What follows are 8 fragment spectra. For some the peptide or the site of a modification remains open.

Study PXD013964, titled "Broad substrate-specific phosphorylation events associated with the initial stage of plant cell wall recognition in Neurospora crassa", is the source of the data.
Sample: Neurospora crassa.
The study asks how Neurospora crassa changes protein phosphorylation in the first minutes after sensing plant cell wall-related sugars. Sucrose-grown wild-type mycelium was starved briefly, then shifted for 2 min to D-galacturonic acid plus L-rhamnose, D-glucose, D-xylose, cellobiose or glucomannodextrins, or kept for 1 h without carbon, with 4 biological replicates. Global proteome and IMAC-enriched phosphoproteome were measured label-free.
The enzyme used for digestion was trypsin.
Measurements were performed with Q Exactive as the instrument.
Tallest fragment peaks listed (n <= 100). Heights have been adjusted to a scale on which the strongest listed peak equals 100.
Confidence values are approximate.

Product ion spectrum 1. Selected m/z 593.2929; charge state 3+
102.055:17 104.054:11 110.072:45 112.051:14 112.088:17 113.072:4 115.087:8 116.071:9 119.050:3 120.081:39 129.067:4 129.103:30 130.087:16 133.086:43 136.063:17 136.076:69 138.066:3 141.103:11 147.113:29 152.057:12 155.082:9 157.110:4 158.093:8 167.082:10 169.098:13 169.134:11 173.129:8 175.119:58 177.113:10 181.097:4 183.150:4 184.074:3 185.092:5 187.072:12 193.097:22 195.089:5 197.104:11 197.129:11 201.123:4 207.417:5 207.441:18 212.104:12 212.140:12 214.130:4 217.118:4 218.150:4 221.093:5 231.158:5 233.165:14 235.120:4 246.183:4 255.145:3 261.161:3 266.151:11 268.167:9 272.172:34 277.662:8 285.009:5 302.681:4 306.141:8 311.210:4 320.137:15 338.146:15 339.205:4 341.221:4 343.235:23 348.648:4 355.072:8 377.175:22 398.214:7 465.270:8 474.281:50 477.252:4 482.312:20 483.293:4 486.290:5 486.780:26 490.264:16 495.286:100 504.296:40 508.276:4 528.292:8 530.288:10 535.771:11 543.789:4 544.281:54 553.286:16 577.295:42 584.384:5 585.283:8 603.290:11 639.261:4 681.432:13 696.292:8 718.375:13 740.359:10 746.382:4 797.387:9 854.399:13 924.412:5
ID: EAHPPAPNTT[Phospho]PGLAPVK isolated at M+1 (long shot); EAHPPAPNT[Phospho]TPGLAPVK isolated at M+1 (long shot)
Annotation (best match): a1+ = 102.055, immonium H = 110.072, y1-H2O+ = 129.103, y1-NH3+ = 130.087, y1+ = 147.113, y2+ = 246.183, b3-H2O+ = 320.137, b3+ = 338.146, y7++ = 341.221, y3+ = 343.235, y6+ = 584.384, b6-H2O+ = 585.283, b6+ = 603.290, y7+ = 681.432

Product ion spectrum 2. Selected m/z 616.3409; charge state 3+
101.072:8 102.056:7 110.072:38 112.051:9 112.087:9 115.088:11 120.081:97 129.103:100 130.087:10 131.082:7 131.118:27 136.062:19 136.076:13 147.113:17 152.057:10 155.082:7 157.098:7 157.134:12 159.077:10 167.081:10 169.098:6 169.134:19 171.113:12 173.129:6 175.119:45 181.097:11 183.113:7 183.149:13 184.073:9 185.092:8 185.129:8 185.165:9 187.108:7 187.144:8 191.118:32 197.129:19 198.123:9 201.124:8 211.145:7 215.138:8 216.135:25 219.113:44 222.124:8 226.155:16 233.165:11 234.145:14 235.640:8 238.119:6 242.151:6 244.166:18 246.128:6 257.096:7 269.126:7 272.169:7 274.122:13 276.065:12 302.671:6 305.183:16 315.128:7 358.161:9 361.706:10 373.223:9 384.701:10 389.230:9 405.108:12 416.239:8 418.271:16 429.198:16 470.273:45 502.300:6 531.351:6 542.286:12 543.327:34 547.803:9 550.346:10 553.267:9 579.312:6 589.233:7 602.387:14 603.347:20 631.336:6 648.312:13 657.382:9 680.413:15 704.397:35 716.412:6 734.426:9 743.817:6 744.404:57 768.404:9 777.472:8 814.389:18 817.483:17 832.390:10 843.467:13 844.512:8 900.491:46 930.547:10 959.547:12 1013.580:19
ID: KPAS[Phospho]LAPSPVITGSSKPK isolated at M+2 (very likely)
Share of listed intensity explained: 20%
Annotation: y1-H2O+ = 129.103, y1-NH3+ = 130.087, y1+ = 147.113, b2+ = 226.155, y2+ = 244.166, b9-H3PO4++ = 416.239, y6+ = 603.347, b6+ = 648.312, y7+ = 704.397, b8-H3PO4+ = 734.426, b8-H2O+ = 814.389, y8+ = 817.483, b8+ = 832.390, b10-H3PO4+ = 930.547

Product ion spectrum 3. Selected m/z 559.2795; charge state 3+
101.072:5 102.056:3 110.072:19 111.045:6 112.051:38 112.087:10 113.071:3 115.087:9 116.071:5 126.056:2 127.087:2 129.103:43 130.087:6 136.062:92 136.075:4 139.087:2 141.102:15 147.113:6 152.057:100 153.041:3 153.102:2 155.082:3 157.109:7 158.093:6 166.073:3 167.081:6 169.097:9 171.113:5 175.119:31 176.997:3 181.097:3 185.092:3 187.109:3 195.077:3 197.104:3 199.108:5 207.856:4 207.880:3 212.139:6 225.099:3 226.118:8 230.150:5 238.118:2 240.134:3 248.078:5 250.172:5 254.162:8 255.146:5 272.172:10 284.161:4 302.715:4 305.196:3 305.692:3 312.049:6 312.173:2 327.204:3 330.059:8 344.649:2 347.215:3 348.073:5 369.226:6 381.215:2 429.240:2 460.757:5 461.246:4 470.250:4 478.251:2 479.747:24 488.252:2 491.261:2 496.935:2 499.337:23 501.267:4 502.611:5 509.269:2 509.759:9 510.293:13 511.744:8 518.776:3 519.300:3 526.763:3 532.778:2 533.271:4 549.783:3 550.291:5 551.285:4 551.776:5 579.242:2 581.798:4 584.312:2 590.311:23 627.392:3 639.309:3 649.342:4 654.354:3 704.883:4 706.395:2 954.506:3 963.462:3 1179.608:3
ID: APTKPQS[Phospho]EEQPVKR isolated at M+1 (very likely)
Share of listed intensity explained: 21%
Annotation: immonium Q = 101.072, immonium E = 102.056, immonium R-NH3 = 112.087, a2+ = 141.102, y1-H2O+ = 157.109, y1-NH3+ = 158.093, b2+ = 169.097, y1+ = 175.119, y4++ = 250.172, y5-NH3++ = 305.692, b6++ = 312.173, b4-NH3+ = 381.215, y4+ = 499.337, y10-H3PO4++ = 590.311, y5+ = 627.392, y10++ = 639.309, y11-H3PO4++ = 654.354, y12-H3PO4++ = 704.883, y8-H3PO4+ = 954.506, y10-H3PO4+ = 1179.608

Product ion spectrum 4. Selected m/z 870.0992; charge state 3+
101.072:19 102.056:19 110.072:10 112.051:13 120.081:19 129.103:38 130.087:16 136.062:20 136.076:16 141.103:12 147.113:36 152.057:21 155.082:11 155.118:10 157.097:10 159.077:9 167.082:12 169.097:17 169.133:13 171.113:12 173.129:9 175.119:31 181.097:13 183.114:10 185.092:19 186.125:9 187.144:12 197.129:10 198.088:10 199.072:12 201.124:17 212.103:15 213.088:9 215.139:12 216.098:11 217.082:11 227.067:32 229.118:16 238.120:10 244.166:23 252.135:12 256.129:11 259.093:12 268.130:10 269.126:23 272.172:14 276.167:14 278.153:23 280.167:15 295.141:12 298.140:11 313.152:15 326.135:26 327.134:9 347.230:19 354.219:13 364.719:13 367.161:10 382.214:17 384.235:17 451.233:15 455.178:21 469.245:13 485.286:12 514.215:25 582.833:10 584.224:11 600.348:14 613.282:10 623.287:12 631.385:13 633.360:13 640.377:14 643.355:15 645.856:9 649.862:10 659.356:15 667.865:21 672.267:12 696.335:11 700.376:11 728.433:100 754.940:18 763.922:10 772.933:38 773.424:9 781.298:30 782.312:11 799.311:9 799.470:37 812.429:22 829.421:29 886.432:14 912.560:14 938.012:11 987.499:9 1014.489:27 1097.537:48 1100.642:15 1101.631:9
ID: RGGITGTGEGQT[Phospho]PSQSTLAPGGGISIK isolated at M+1 (very likely); RGGITGTGEGQTPS[Phospho]QSTLAPGGGISIK isolated at M+1 (long shot)
Share of listed intensity explained: 39%
Annotation (best match): immonium Q = 101.072, immonium E = 102.056, y1-H2O+ = 129.103, y1-NH3+ = 130.087, y1+ = 147.113, internal GTG-H2O = 198.088, internal PGG = 212.103, internal GTG = 216.098, internal PGGG = 269.126, internal PSQ-H2O = 295.141, internal PSQ = 313.152, y3+ = 347.230, y8++ = 364.719, b4+ = 384.235, internal PGGGIS = 469.245, b5+ = 485.286, y7+ = 631.385, b7+ = 643.355, y14-NH3++ = 649.862, b8+ = 700.376, y8+ = 728.433, y9+ = 799.470, y17-H3PO4++ = 812.429, b9+ = 829.421, b10+ = 886.432, y10+ = 912.560, b11+ = 1014.489, b12-H3PO4+ = 1097.537, y12+ = 1100.642

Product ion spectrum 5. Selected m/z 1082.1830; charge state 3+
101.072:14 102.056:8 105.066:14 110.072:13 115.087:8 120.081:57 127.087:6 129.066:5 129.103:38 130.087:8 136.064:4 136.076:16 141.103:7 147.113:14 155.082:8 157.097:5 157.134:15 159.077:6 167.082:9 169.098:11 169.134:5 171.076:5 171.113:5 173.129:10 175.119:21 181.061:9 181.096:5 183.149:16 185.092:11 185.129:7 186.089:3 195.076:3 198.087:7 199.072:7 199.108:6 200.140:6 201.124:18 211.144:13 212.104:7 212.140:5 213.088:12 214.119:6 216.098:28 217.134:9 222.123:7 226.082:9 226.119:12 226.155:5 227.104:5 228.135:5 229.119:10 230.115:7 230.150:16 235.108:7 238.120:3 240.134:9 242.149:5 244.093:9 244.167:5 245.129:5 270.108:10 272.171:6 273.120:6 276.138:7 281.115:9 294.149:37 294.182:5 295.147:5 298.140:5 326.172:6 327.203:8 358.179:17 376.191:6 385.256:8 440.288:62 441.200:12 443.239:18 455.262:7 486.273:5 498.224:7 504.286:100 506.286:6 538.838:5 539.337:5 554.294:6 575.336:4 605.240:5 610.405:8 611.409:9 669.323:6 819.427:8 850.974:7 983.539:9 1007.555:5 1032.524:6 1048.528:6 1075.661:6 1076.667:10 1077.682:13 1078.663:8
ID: SQGTST[Phospho]PIHNILQNENGPDLDIDSIPIM[Oxidation]K isolated at M+1 (long shot); SQGTS[Phospho]TPIHNILQNENGPDLDIDSIPIM[Oxidation]K isolated at M+1 (long shot); SQGT[Phospho]STPIHNILQNENGPDLDIDSIPIM[Oxidation]K isolated at M+1 (long shot)
Annotation (best match): immonium Q = 101.072, immonium E = 102.056, immonium H = 110.072, y1-H2O+ = 129.103, y1-NH3+ = 130.087, y1+ = 147.113, b2-H2O+ = 198.087, b2-NH3+ = 199.072, b2+ = 216.098, y2-CH4SO+ = 230.150, internal GPD = 270.108, b3+ = 273.120, y2-H2O+ = 276.138, y2+ = 294.149, internal PDL = 326.172, internal PIM[Oxidation] = 358.179, y4-CH4SO+ = 440.288, internal PDLD = 441.200, y4-H2O+ = 486.273, y4+ = 504.286, y7+ = 819.427, y9-CH4SO+ = 983.539

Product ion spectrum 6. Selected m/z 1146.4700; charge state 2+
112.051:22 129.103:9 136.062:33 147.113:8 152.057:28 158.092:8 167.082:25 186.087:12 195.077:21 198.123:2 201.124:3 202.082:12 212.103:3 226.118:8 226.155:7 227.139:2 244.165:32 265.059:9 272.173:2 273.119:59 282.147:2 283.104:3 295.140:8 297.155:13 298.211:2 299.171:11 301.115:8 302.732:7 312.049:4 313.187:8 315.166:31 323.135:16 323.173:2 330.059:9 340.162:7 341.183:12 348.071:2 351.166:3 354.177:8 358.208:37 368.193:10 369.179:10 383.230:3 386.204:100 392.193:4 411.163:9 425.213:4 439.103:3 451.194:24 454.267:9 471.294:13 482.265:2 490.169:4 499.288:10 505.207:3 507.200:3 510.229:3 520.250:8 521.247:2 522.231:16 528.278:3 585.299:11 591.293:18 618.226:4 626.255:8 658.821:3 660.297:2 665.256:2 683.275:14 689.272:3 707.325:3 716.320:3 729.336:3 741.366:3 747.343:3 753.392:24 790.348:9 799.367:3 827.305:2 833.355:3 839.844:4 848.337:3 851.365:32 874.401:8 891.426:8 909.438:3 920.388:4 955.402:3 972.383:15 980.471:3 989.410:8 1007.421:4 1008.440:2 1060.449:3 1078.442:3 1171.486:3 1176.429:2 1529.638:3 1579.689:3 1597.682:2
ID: ISNAIPS[Phospho]PQQASS[Phospho]PAGSQS[Phospho]PK (very likely); ISNAIPS[Phospho]PQQAS[Phospho]SPAGSQS[Phospho]PK (long shot)
Share of listed intensity explained: 52%
Annotation (best match): y1-H2O+ = 129.103, y1+ = 147.113, b2+ = 201.124, internal PAG = 226.118, y2-H2O+ = 226.155, y2-NH3+ = 227.139, y2+ = 244.165, internal SNA = 273.119, b3-H2O+ = 297.155, internal NAI = 299.171, y3-H3PO4+ = 313.187, b3+ = 315.166, internal PQQ = 354.177, a4+ = 358.208, b4-H2O+ = 368.193, b4-NH3+ = 369.179, b4+ = 386.204, y3+ = 411.163, internal PQQA = 425.213, a5+ = 471.294, b5-NH3+ = 482.265, internal PS[Phospho]PQ = 490.169, b5+ = 499.288, y5-H3PO4+ = 528.278, y6-H3PO4+ = 585.299, internal PS[Phospho]PQQ = 618.226, y5+ = 626.255, y6+ = 683.275, y14-H3PO4++ = 716.320, y8-H3PO4+ = 753.392, y8-H2O+ = 833.355, y16-H3PO4++ = 848.337, y8+ = 851.365, y9-H3PO4+ = 920.388, y10-H3PO4+ = 1007.421, y11+ = 1176.429

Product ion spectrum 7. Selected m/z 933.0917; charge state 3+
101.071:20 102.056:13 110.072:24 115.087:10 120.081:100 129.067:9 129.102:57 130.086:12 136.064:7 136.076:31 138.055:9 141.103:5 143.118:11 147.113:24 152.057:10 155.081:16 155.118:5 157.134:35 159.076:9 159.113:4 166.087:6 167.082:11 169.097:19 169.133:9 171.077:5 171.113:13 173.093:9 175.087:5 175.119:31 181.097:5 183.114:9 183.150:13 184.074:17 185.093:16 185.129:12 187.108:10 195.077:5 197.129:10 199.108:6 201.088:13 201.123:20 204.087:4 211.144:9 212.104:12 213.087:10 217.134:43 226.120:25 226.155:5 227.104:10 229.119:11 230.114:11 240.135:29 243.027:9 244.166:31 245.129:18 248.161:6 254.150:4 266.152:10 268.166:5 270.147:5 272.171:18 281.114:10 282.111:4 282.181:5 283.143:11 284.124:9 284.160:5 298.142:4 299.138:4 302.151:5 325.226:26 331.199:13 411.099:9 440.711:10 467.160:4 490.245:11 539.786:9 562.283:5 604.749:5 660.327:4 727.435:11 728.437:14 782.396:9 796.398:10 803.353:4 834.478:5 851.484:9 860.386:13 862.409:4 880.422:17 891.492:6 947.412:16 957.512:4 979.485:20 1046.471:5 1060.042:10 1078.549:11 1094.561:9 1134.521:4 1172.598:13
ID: HISDIANEVVTSAEVSVSGGS[Phospho]DNEATK isolated at M+1 (likely); HISDIANEVVTSAEVSVS[Phospho]GGSDNEATK isolated at M+1 (long shot)
Annotation (best match): immonium E = 102.056, immonium H = 110.072, y1-H2O+ = 129.102, y1-NH3+ = 130.086, y1+ = 147.113, y2+ = 248.161, b8++ = 440.711, b9++ = 490.245, b10++ = 539.786, y5+ = 562.283, b13-H2O++ = 660.327, y8-H3PO4+ = 803.353, b8-H2O+ = 862.409, b8+ = 880.422, y10-H3PO4+ = 947.412, b9+ = 979.485, y11-H3PO4+ = 1046.471, b10+ = 1078.549

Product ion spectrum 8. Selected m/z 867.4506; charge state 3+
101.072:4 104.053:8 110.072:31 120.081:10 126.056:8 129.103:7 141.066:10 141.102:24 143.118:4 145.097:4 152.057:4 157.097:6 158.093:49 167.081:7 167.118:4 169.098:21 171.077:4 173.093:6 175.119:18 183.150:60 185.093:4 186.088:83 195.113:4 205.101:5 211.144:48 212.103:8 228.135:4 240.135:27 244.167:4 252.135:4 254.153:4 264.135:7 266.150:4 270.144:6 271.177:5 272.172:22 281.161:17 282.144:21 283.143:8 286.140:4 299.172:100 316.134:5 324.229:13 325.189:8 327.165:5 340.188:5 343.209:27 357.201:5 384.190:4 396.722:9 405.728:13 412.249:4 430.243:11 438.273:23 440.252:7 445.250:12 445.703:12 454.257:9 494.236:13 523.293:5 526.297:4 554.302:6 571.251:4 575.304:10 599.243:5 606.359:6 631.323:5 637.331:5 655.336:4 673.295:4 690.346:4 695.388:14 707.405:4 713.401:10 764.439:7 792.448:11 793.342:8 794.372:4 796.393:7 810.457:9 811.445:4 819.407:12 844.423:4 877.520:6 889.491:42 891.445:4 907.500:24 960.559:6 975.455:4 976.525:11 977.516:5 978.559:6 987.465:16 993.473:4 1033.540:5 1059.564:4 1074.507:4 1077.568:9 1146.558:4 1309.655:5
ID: NAIPIINPATGITM[Oxidation]TSPPPS[Phospho]VSPAR isolated at M+2 (toss-up); NAIPIINPATGITM[Oxidation]TSPPPSVS[Phospho]PAR isolated at M+2 (long shot); NAIPIINPATGITM[Oxidation]TS[Phospho]PPPSVSPAR isolated at M+2 (long shot)
Annotation (best match): immonium M = 104.053, internal PA-CO = 141.102, internal AT-CO = 145.097, internal SP-CO = 157.097, a2+ = 158.093, internal SP-H2O = 167.081, internal PP-CO = 167.118, internal PA = 169.098, internal AT = 173.093, y1+ = 175.119, internal IP-CO = 183.150, internal SP = 185.093, b2+ = 186.088, internal PP = 195.113, internal IP = 211.144, internal NP = 212.103, internal IN = 228.135, internal PAT-H2O = 252.135, internal PAT = 270.144, a3+ = 271.177, b3-H2O+ = 281.161, b3-NH3+ = 282.144, internal TSP = 286.140, b3+ = 299.172, internal IPI = 324.229, internal INP = 325.189, internal PATG = 327.165, y3+ = 343.209, internal NPAT = 384.190, y8-H3PO4++ = 396.722, y4+ = 430.243, internal PIIN = 438.273, internal PATGI = 440.252, y9-H3PO4++ = 445.250, y9++ = 494.236, internal PIINPA = 606.359, y7-H3PO4+ = 695.388, y9-H3PO4+ = 889.491, y10-H3PO4+ = 976.525, y9+ = 987.465, y10+ = 1074.507, y11-H3PO4+ = 1077.568